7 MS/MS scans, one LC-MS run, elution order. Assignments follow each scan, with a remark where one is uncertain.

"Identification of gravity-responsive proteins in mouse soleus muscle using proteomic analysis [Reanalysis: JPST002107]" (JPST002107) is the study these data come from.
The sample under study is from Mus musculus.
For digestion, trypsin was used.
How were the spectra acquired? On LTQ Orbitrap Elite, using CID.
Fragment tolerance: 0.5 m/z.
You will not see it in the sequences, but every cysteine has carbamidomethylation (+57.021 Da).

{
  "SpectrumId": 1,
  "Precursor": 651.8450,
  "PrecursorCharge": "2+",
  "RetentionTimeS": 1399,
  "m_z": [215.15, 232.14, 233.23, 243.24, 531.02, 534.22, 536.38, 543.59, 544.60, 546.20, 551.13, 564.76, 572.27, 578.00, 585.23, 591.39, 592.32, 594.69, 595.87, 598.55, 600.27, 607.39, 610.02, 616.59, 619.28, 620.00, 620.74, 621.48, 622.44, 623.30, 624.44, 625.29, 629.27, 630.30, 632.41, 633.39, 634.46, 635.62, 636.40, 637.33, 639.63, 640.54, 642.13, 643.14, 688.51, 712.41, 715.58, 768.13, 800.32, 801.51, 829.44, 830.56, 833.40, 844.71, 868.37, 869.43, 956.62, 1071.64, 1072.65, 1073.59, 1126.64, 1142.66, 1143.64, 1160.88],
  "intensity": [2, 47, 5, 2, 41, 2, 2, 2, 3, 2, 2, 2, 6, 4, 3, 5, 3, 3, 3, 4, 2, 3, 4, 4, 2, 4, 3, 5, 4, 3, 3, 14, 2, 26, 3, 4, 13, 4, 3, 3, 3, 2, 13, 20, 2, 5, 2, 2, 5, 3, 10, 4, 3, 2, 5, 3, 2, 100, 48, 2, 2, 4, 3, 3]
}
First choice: unassigned

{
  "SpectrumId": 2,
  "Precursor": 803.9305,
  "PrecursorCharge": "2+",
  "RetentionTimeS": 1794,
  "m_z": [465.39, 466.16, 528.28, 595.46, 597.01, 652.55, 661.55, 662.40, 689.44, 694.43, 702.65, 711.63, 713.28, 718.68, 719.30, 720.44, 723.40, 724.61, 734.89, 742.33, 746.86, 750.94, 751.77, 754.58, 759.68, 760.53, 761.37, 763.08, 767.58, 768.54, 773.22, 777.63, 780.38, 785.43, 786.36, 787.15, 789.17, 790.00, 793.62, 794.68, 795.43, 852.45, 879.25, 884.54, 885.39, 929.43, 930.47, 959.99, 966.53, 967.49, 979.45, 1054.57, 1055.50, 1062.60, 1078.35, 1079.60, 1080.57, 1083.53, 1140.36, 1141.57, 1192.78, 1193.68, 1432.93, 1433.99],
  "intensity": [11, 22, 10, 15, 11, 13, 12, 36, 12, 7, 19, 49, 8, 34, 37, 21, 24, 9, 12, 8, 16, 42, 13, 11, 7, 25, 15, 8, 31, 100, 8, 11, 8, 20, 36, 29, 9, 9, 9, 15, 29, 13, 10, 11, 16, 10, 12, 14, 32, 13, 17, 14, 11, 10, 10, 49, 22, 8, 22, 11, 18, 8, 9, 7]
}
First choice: NATQILNEKEYKR (0.99)
Fragment annotation: y8 (1079.60), y11^2 (711.63), y7 (966.53), y5 (723.40), y3 (466.16), y8 iso1 (1080.57), y9 (1192.78), y4 (595.46), y7 iso1 (967.49), y6 (852.45), y9^2 (597.01), b8 (884.54), y8-NH3 (1062.60), b5 (528.28), y9 iso1 (1193.68)

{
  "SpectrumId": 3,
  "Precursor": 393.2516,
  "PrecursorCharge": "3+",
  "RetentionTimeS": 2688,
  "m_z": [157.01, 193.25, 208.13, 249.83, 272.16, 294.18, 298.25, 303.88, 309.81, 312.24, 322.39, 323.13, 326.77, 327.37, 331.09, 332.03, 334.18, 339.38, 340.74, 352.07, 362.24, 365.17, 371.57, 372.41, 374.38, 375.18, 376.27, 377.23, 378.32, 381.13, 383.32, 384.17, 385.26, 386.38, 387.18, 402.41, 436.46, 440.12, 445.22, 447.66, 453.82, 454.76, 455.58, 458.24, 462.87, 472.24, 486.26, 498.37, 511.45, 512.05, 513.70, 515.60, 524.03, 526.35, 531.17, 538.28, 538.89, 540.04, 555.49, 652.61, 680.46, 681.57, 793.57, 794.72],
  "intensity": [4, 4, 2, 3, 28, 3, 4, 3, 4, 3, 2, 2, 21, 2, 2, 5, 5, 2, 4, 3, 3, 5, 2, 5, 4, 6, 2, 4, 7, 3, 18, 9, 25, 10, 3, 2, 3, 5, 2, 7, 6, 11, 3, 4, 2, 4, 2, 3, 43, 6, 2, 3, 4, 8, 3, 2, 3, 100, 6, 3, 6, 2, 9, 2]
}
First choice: LKVKGPPSVPR (0.99)
Fragment annotation: y2 (272.16), y6^2 (326.77), b5 (526.35), y4 (458.24)

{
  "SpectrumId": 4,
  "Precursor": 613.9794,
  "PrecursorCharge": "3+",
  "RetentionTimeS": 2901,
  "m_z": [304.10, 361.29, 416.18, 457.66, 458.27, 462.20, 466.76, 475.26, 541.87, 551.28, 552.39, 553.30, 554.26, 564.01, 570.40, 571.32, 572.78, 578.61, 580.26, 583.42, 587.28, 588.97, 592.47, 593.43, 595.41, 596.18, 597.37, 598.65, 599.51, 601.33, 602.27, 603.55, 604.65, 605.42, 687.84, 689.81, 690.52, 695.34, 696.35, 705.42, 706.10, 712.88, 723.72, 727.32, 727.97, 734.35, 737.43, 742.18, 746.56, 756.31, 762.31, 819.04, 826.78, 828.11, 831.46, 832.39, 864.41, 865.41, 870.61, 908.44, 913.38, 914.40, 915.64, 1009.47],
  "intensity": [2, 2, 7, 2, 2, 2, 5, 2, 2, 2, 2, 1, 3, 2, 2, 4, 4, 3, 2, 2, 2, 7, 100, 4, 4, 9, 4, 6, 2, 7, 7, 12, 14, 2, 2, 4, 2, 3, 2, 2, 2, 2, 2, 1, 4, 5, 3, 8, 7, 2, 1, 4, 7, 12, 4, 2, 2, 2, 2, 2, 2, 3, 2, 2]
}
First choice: GKYIFSPDTPYISHSK (0.99)
Fragment annotation: b5-NH3 (592.47), y14^2 (828.11), y13^2 (746.56), y8^2 (466.76), y6 (734.35), b5-NH3 iso1 (593.43), y7 (831.46), y12^2 (689.81), y10^2 (572.78), y5 (571.32), b8 (908.44), b9 (1009.47), y7 iso1 (832.39)

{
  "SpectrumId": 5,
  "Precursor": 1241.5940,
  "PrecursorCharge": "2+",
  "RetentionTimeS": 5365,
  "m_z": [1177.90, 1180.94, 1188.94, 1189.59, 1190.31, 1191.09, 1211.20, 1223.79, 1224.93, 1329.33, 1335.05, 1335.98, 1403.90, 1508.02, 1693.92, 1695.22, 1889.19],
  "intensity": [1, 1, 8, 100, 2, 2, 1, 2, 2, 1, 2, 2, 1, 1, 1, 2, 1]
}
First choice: no peptide assigned

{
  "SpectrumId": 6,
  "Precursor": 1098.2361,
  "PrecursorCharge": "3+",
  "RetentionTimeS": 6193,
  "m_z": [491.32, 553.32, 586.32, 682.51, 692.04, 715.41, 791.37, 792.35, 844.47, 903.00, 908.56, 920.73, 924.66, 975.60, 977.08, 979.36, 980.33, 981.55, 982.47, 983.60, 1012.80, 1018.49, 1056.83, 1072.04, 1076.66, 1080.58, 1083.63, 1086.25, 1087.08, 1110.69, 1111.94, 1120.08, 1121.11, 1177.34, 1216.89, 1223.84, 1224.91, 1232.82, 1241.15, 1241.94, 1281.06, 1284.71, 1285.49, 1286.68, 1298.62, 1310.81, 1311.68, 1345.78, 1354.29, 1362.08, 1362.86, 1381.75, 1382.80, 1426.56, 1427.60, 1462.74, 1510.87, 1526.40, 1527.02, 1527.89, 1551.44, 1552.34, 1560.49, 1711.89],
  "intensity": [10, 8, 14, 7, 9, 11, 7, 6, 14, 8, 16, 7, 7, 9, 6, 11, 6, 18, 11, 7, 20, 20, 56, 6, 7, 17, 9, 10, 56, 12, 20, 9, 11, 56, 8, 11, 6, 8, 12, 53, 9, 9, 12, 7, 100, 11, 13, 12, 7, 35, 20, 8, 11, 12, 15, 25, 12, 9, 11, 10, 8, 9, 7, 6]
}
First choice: QLEAEKLELQSALEEAEASLEHEEGKILR (0.99)
Fragment annotation: y24^2 (1362.08), y18^2 (1012.80), y8 (981.55), y7 (844.47), y5 (586.32), y22^2 (1241.15), y9 (1110.69), y13 (1510.87), y25^2 (1426.56), y11 (1310.81), y10 (1223.84), y8 iso1 (982.47), b25^2 (1382.80), y6 (715.41), y8^2 (491.32), y20^2 (1120.08), y27^2 (1526.40), y12 (1381.75), b5-H2O (553.32), y14^2 (791.37), b8-NH3 (924.66), b24^2 (1354.29), y16^2 (920.73), y10 iso1 (1224.91), b15 (1711.89), y17^2 (977.08)

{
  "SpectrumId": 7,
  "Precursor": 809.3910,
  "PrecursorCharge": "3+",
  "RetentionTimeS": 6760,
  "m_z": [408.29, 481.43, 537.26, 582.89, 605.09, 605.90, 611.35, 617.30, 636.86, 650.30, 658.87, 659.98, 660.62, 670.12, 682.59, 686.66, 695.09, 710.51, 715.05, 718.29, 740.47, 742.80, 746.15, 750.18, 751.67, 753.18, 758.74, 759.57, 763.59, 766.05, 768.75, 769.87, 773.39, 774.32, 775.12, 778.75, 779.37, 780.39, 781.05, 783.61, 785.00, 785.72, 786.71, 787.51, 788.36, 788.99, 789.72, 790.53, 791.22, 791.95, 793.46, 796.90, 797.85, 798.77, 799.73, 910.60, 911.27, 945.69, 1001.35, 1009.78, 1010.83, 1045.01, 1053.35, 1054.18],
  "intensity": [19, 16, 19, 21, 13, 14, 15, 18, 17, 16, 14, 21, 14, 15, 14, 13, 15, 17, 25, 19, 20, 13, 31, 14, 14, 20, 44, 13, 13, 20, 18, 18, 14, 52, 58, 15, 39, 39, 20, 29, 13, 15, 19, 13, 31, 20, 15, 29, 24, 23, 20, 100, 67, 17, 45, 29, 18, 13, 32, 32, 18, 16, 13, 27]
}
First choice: KQESDWVSVVMQVMELESSSK (0.90)
Fragment annotation: b6 (774.32), b13^2 (758.74), y7 (779.37), y9 or b17^2 (1009.78), y8 (910.60), y5 (537.26), y4 (408.29), y6 (650.30), b16^2 (945.69)